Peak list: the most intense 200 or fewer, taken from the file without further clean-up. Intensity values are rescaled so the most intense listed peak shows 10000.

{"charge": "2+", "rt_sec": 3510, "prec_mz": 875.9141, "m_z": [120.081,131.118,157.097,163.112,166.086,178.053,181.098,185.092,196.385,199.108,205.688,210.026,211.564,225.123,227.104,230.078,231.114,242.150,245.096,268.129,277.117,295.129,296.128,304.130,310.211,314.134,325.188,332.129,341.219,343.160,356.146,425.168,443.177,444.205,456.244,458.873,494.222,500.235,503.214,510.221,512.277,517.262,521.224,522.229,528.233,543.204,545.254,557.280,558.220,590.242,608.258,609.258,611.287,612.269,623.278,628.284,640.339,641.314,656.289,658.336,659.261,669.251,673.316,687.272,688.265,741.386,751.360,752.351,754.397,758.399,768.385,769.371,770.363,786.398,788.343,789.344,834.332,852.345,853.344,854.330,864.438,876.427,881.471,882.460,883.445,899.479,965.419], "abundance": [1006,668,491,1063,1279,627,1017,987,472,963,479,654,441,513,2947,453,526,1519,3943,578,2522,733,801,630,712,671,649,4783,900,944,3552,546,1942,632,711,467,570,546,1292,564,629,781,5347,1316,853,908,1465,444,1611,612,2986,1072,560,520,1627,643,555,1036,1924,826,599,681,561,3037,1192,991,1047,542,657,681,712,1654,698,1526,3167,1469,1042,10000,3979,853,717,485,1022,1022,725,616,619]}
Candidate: LQTTDNLLPM[+15.9949]SPEEF
Confidence: 99%
Elemental formula: C76H119N17O28S
Calculated monoisotopic mass: 1749.8131 Da
Backbone bonds with an ion: 8 of 14
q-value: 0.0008
From protein: Signal transducer and activator of transcription 1-alpha/beta (STAT1, P42224)
Measured neutral mass: 1749.814 Da
Specificity: one end was not made by the enzyme
Assignments: 166.09 y1, 295.13 y2, 521.22 y4, 608.26 y5, 852.35 y7, 965.42 y8, 242.15 b2, 673.32 b6, 786.40 b7, 899.48 b8, 277.12 y2-18, 503.21 y4-18, 590.24 y5-18, 788.34 y7-64, 834.33 y7-18, 225.12 b2-17, 325.19 b3-18, 656.29 b6-17, 768.39 b7-18, 769.37 b7-17, 881.47 b8-18, 882.46 b8-17, 758.40 a7, 314.13 int(SPE), 332.13 int(PM[+15.9949]S), 341.22 int(NLL), 343.16 int(DNL), 356.15 int(PEE), 443.18 int(SPEE), 456.24 int(DNLL), 558.22 int(PM[+15.9949]SPE), 120.08 imm. F, 522.23 y4 13C, 609.26 y5 13C, 789.34 y7-64 13C, 853.34 y7 13C

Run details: Protease used: trypsin. The peptide ions were fragmented by HCD; the mass spectrometer was Q Exactive.